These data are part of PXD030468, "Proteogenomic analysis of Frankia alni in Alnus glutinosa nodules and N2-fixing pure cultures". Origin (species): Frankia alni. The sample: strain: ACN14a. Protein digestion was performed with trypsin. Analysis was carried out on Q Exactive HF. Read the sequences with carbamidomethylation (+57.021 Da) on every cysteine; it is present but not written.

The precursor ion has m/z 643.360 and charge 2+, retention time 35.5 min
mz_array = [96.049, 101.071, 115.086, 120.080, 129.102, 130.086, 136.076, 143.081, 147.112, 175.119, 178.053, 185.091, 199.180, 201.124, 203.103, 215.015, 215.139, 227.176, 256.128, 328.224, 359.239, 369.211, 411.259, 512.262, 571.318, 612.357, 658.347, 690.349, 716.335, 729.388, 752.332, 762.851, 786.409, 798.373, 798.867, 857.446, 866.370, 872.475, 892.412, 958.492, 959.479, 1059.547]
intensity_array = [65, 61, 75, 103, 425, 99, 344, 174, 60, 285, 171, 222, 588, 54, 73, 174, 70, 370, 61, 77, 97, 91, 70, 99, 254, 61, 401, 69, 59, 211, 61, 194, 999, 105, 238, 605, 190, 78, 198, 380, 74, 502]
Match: ILTTAGASPDALR
Estimated probability: 0.99
Modifications: none
Elemental formula: C55H96N16O19
Monoisotopic mass: 1284.7038 Da
Share of listed intensity explained: 61%
Backbone bonds with an ion: 9 of 12
From protein: Chaperone protein ClpB (clpB, Q0RBC0)
Order taken from the database: P9-D10, A11-L12
Fragment assignments:
- y1+, 175.119
- y3+, 359.239
- y5+, 571.318
- y6+, 658.347
- y7+, 729.388
- y8+, 786.409
- y9+, 857.446
- y10+, 958.492
- y11+, 1059.547
- b2+, 227.176
- b3+, 328.224
- b4-H2O+, 411.259
- a2+, 199.180
- internal SP, 185.091
- internal TT, 203.103
- internal LT, 215.139
- internal ASP, 256.128